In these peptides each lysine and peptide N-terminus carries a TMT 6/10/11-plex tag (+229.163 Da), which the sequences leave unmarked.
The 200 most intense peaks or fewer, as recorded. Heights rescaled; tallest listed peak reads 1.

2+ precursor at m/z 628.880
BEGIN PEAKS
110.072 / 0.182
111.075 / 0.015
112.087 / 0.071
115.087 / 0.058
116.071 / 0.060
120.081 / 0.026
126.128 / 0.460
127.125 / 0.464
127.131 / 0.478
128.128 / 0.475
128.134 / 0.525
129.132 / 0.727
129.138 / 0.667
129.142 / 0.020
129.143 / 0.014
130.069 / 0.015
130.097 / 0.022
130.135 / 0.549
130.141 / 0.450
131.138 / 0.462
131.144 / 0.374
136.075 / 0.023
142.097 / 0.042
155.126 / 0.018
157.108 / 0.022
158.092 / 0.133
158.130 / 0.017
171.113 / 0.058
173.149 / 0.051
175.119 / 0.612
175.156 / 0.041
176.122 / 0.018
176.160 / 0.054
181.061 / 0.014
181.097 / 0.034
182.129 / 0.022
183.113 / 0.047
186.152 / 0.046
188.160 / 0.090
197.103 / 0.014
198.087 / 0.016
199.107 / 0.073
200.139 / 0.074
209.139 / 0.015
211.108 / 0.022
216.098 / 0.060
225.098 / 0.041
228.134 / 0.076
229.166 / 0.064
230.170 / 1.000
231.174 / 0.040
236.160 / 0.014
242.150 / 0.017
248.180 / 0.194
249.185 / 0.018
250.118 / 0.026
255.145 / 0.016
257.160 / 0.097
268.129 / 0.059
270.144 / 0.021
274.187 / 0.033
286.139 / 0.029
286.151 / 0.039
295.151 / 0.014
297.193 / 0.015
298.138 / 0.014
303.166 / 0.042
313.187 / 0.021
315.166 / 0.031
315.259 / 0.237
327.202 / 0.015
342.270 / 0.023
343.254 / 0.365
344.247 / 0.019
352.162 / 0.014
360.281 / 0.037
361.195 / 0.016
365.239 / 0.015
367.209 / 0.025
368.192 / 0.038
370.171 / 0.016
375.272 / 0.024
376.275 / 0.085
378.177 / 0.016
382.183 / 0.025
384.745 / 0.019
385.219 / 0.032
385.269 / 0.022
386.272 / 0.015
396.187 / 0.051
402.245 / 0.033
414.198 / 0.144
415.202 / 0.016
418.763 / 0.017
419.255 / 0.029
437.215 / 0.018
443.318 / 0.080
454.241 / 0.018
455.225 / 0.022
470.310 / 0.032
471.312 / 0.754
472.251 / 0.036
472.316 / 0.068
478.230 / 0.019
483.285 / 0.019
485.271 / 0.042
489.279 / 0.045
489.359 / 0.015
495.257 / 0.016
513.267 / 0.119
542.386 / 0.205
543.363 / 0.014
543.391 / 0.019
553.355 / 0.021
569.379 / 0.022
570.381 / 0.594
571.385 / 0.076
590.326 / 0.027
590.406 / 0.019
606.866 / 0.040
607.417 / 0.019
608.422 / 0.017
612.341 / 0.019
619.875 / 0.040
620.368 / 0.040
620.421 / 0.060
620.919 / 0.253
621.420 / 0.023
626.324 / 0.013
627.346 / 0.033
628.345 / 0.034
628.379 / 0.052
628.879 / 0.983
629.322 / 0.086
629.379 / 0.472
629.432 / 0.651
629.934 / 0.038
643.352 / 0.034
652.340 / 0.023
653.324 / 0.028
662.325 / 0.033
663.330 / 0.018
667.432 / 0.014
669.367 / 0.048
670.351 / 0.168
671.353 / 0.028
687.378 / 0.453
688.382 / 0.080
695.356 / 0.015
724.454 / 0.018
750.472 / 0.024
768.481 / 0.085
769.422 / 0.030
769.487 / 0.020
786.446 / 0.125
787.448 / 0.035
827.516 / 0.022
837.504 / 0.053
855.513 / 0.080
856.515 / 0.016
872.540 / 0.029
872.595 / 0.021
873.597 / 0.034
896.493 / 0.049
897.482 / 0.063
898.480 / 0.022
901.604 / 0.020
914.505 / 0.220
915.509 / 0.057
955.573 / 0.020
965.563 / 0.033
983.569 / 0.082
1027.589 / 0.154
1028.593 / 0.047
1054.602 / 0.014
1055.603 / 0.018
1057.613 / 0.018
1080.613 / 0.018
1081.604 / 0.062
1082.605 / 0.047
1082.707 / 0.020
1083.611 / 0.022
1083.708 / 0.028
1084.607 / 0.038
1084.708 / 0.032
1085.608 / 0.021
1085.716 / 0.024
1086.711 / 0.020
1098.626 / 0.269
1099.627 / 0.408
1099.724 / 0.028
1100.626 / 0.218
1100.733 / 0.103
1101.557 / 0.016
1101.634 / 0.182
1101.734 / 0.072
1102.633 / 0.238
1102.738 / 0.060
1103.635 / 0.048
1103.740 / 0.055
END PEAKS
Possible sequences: {"LQVPTSQVR": 0.99}
Matched intensity: 70%
Cleavages seen: 8 of 8
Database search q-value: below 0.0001
Protein's organism: Equus caballus
Neutral mass: 1255.745 Da
Residues the ladder does not order: none
Annotated peaks:
230.17 intact tag
628.88 prec++
471.31 b(2)
129.13 reporter ion
129.14 reporter ion
175.12 y(1)
570.38 b(3)
130.14 reporter ion
128.13 reporter ion
127.13 reporter ion
128.13 reporter ion
629.38 prec++ M+1
127.13 reporter ion
131.14 reporter ion
126.13 reporter ion
687.38 y(6)
130.14 reporter ion
131.14 reporter ion
343.25 b(1)
315.26 a(1)
914.51 y(8)
542.39 a(3)
670.35 y(6)-NH3
414.20 int(PTSQ)
158.09 y(1)-NH3
786.45 y(7)
513.27 int(PTSQV)
257.16 y(2)-NH3
768.48 b(5)
983.57 b(7)
443.32 a(2)
688.38 y(6) M+1
855.51 b(6)
228.13 int(QV)
571.39 b(3) M+1
200.14 int(QV-CO)
199.11 int(PT)
112.09 imm R-NH3
472.32 b(2) M+1
897.48 y(8)-NH3
216.10 int(SQ)
268.13 int(PTS-H2O)
171.11 int(PT-CO)
915.51 y(8) M+1
837.50 b(6)-H2O
896.49 y(8)-H2O
669.37 y(6)-H2O
489.28 y(4)
231.17 intact tag M+1
620.37 prec-NH3++
619.88 prec-H2O++
472.25 y(4)-NH3
787.45 y(7) M+1
181.10 int(PT-H2O)
965.56 b(7)-H2O
274.19 y(2)
402.25 y(3)
385.22 y(3)-NH3
315.17 int(SQV)
769.42 y(7)-NH3
286.14 int(PTS)
671.35 y(6)-NH3 M+1
590.33 y(5)
750.47 b(5)-H2O
157.11 y(1)-H2O
898.48 y(8)-NH3 M+1
827.52 a(6)
553.36 b(3)-NH3
769.49 b(5) M+1
955.57 a(7)
129.14 reporter ion
543.39 a(3) M+1
176.12 y(1) M+1
856.52 b(6) M+1
198.09 int(SQ-H2O)
415.20 int(PTSQ) M+1
667.43 b(4)
129.14 reporter ion

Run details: Origin (species): Equus caballus. Cleaved with trypsin. Instrument = Q Exactive HF.